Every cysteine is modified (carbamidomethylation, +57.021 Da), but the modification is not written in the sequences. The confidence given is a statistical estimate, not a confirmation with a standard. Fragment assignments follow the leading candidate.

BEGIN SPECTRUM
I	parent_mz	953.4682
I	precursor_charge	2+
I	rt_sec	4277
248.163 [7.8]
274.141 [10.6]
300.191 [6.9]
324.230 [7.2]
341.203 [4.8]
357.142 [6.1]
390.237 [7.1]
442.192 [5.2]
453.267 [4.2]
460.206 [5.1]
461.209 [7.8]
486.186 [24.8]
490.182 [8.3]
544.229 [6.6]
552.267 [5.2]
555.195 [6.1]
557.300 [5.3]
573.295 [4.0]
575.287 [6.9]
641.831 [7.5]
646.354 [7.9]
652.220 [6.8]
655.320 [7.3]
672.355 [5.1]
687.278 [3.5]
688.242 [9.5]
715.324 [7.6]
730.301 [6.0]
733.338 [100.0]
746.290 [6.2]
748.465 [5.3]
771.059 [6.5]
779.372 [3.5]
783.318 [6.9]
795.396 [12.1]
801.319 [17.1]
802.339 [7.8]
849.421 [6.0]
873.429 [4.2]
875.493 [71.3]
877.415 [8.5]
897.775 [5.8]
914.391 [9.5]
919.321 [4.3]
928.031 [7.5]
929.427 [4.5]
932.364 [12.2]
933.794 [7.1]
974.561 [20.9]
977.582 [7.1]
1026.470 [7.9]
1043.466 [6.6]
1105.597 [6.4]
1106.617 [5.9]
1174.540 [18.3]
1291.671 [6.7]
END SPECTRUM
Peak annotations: 248.163 (y2) | 357.142 (b4) | 390.237 (y4) | 486.186 (b5) | 555.195 (b6-H2O) | 688.242 (b7) | 783.318 (b8-H2O) | 795.396 (y15-NH3++) | 801.319 (b8) | 875.493 (y8) | 932.364 (b9) | 974.561 (y9) | 1105.597 (y10)
Likeliest peptide: [-17.0265]-QSTGESDLMVPFQLAATK
Probability correct: 90%
Other candidates: nothing close
Molecular formula: C83H132N20O29S | Monoisotopic mass: 1904.9190 Da | Intensity explained: 35% | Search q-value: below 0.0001 | Order not shown by the fragments: Q1-G4, S6-D7, P11-L14, T17-K18
Likely also present: FFTPEEYFIPSSTSPGT/2 at m/z 953.94, with 274.141 (y3) | 733.338 (y8) | 914.391 (b7) | 1174.540 (b9)

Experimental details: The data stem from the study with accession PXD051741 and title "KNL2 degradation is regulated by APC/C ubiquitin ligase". In terms of species, the sample is from Arabidopsis thaliana. Recorded for this sample: extract: IgG bead affinity purification, in-gel tryptic digest. Proteolytic enzyme: trypsin. The experiment used maXis as its mass spectrometer.